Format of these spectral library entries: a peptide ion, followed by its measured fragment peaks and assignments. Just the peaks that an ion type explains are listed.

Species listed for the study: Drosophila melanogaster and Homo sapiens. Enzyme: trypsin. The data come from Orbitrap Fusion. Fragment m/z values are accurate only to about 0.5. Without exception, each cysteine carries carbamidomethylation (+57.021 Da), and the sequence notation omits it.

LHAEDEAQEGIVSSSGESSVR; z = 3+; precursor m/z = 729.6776
BEGIN PEAKS
productMz 175.12 | y 50 | annotation y1
productMz 361.24 | y 17 | annotation y3
productMz 448.24 | y 33 | annotation y4
productMz 512.46 | y 17 | annotation b9++
productMz 532.18 | y 17 | annotation b10-NH3++ or b10-H2O++
productMz 634.20 | y 17 | annotation y6
productMz 695.26 | y 17 | annotation b6
productMz 721.40 | y 100 | annotation y7
productMz 766.12 | y 17 | annotation b7
productMz 808.27 | y 33 | annotation y8
productMz 895.31 | y 83 | annotation y9
productMz 896.36 | y 33 | annotation y9 M+1
productMz 994.40 | y 67 | annotation y10
productMz 1080.32 | y 33 | annotation b10
END PEAKS
Confidence: high, 99%